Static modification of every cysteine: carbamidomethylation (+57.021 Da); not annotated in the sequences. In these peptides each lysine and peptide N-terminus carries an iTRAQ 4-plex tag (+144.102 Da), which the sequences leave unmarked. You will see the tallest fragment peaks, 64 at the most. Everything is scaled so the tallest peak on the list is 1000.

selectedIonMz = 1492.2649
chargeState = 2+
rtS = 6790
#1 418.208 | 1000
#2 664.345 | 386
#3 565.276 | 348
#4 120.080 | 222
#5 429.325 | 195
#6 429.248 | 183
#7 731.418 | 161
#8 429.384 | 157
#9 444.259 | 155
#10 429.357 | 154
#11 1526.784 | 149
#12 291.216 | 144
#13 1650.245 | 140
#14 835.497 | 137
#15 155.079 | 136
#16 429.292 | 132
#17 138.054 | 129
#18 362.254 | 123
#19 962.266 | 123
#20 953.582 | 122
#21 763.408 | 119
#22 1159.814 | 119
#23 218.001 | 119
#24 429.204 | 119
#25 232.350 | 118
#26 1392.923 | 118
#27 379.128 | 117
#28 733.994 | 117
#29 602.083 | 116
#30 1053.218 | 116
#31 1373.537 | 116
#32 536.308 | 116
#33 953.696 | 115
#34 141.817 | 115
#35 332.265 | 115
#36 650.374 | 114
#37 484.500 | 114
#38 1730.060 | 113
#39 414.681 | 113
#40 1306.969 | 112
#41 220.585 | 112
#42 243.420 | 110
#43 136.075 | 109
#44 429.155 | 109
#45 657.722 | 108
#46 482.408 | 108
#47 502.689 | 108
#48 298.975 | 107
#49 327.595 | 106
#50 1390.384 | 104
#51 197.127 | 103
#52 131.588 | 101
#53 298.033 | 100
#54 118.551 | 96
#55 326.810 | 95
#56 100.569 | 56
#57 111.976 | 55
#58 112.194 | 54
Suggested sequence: SADFVVEAIGDDVGTLGFSVEGPSQAK
Match confidence: 90%
Could also be: none
Formula: C126[13C]6H207N31[15N]2O45
Calculated mass: 2982.5066 Da
Precursor mass error: +2.9 ppm
Backbone bonds with an ion: 7 of 26
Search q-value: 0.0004
Protein match: Filamin-A (FLNA, P21333)
Residues: 594-620
Order not fixed by the main ion series: S1-D3, E7-E21, G22-Q25
Interpreted peaks: 120.080 (Imm-F), 291.216 (y1), 362.254 (y2), 418.208 (b3), 565.276 (b4), 664.345 (b5), 731.418 (y6), 763.408 (b6)

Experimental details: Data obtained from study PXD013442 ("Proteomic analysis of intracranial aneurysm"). Material from Homo sapiens was analysed. Sample conditions: material: brain vessel tissue; groups in itraq mix: control and three intracranial aneurysm subgroups (pooled). Cleavage enzyme: trypsin. MS instrument: LTQ Orbitrap | fragmentation: HCD.